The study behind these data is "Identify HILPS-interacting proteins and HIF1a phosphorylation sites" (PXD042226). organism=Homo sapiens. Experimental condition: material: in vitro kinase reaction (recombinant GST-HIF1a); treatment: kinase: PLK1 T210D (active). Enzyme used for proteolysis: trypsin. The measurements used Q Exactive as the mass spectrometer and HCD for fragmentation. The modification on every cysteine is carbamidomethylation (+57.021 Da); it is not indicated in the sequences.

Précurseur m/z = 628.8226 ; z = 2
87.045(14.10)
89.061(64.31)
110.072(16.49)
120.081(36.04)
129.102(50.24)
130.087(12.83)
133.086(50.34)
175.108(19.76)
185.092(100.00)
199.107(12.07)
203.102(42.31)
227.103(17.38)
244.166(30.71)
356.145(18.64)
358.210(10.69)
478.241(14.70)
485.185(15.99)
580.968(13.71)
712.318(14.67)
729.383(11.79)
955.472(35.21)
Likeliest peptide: TTVPEEELNPK - 0.99
Chemical formula: C54H89N13O21; Theoretical neutral mass: 1255.6296 Da; Intensity explained: 68%; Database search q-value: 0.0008; Protein match: Hypoxia-inducible factor 1-alpha (HIF1A, Q16665); Position in protein: 699-709; Measured neutral mass: 1255.631 Da
Assignments: b2-H2O at 185.092, y1-H2O at 129.102, b2 at 203.102, y8 at 955.472, y2 at 244.166, a2 at 175.108, int. PEE at 356.145, int. PE at 227.103, int. PEEE at 485.185, y8^2+ at 478.241, int. PEEELN at 712.318, y1-NH3 at 130.087, int. PE-CO at 199.107, y6 at 729.383, y3 at 358.210